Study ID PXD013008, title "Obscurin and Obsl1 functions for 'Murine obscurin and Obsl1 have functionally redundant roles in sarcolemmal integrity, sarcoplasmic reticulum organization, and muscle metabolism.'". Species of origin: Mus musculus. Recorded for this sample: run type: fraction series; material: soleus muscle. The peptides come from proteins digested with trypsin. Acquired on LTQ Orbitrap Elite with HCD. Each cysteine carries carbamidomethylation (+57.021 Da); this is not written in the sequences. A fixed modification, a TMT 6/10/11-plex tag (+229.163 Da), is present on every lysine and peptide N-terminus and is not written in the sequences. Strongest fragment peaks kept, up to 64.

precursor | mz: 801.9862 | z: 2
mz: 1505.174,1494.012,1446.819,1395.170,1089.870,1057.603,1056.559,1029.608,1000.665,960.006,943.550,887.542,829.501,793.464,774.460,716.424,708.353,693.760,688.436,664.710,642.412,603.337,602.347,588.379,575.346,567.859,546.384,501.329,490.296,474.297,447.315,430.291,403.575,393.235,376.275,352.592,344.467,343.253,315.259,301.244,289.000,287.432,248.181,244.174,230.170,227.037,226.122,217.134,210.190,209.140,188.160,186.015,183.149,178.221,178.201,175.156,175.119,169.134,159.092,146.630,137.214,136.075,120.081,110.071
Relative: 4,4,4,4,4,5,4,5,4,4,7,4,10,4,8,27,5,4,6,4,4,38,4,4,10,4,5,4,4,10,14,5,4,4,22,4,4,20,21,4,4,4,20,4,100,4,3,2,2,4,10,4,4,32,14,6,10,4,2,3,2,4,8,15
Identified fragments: 376.275 [y1 +K]; 447.315 [y2 +A]; 546.384 [y3 +V]; 774.460 [y5 +NN]; 887.542 [y6 +I]; 343.253 [b1 +I]; 474.297 [b2 +M]; 603.337 [b3 +E]; 716.424 [b4 +L]; 829.501 [b5 +I]; 943.550 [b6 +N]; 1057.603 [b7 +N]; 430.291 [y2-NH3]; 642.412 [y4-H2O]; 315.259 [a1]; 575.346 [a3]; 793.464 [precursor-NH3^2]; 230.170 [cleaved tag]
Possible peptides: {"IMELINNVAK": "99%"}
Modifications: only the fixed ones
Calculated monoisotopic mass: 1601.9580 Da
Precursor error: -0.1 ppm
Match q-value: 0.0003
Protein: ATP synthase F(1) complex catalytic subunit beta, mitochondrial (Atp5f1b, P56480)
Location: 216-225
Protein's organism: Mus musculus
Specificity: one end was not made by the enzyme